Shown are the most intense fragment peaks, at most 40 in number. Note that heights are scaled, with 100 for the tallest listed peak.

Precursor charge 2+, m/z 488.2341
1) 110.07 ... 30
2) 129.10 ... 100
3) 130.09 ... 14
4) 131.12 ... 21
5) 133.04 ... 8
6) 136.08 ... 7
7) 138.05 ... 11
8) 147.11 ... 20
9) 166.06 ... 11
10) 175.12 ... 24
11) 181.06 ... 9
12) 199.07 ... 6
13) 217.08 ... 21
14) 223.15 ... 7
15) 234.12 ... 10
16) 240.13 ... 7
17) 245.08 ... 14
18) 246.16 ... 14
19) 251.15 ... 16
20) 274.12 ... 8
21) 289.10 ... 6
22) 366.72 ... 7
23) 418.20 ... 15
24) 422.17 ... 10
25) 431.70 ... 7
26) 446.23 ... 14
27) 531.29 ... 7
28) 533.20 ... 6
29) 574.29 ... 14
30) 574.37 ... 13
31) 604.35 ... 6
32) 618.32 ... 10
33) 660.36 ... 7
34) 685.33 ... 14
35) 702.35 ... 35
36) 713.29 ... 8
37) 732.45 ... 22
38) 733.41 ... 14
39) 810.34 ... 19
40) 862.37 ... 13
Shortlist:
- LC[Carbamidomethyl]QQAEAR, good
PTMs: carbamidomethylation on C2
Elemental formula: C38H66N14O14S
Mass error: -6.9 ppm
Intensity explained: 26%
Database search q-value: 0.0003
Protein: SH3 domain-binding protein 5-like (Sh3bp5l, Q99LH9)
Peak identities: 175.12 is y1 | 246.16 is y2 | 446.23 is y4 | 574.29 is y5 | 702.35 is y6 | 862.37 is y7 | 431.70 is y7(2+) | 274.12 is b2 | 685.33 is y6-17 | 713.29 is b6-17 | 133.04 is immonium C(cam)

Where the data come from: The sample under study is from Mus musculus. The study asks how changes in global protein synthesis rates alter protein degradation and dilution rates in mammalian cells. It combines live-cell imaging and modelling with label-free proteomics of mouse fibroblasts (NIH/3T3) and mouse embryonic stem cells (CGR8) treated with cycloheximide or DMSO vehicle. Digestion enzyme: trypsin. Mass spectrometer Orbitrap Exploris 480, fragmentation HCD.